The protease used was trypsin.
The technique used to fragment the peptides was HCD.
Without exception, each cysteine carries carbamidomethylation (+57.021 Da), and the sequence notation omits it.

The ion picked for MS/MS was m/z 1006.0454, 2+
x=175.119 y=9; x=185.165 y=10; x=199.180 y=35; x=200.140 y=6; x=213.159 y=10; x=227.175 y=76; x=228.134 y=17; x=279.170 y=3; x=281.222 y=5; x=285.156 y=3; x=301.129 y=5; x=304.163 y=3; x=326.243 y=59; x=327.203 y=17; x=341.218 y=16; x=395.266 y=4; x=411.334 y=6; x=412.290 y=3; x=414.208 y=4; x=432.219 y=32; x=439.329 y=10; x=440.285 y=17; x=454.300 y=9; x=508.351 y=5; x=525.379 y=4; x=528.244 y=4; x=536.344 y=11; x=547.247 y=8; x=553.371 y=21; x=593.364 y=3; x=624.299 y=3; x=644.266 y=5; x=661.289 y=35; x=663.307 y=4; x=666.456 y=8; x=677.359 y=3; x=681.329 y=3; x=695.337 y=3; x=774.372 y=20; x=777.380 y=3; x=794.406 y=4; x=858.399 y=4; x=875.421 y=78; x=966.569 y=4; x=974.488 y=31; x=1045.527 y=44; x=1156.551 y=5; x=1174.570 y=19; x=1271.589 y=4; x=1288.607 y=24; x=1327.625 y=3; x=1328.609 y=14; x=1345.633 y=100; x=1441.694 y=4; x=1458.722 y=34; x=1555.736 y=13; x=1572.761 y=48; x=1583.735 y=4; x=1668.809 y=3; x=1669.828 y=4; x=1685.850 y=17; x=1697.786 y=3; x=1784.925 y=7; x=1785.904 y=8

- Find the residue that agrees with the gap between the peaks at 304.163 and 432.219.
  The interval measures 128.056 and matches glutamine (Q), residue mass 128.059.

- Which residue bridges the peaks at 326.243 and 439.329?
  Subtraction gives 113.086, which matches the residue mass of leucine or isoleucine (L/I) (113.084).

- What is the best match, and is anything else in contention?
  IIVINLGNEAVTINDQER [99%]

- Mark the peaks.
  y1 at 175.12, int IV-CO at 185.17, a2 at 199.18, int IN-CO at 200.14, int IV at 213.16, b2 at 227.18, int IN at 228.13, int NLG at 285.16, y2 at 304.16, b3 at 326.24, int VIN at 327.20, int INL at 341.22, a4 at 411.33, y3-H2O at 414.21, y3 at 432.22, b4 at 439.33, int IVIN at 440.29, a5 at 525.38, b5-NH3 at 536.34, y4 at 547.25, b5 at 553.37, y5-NH3 at 644.27, y5 at 661.29, b6 at 666.46, y6 at 774.37, y7-NH3 at 858.40, y7 at 875.42, b9 at 966.57, y8 at 974.49, y9 at 1045.53, y10-H2O at 1156.55, y10 at 1174.57, y11-NH3 at 1271.59, y11 at 1288.61, y12-H2O at 1327.63, y12-NH3 at 1328.61, y12 at 1345.63, y13-NH3 at 1441.69, y13 at 1458.72, y14-NH3 at 1555.74, y14 at 1572.76, y15-NH3 at 1668.81, y15 at 1685.85, y16 at 1784.93

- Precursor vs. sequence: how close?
  The calculated value is m/z 1006.0446, and the resulting error is +0.8 ppm.

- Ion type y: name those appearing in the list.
  y1, y2, y3, y4, y5, y6, y7, y8, y9, y10, y11, y12, y13, y14, y15 and y16.

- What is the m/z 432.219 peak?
  m/z 432.219 represents y3, namely the last 3 residues (QER), charge 1+.

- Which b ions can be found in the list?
  b2, b3, b4, b5, b6 and b9.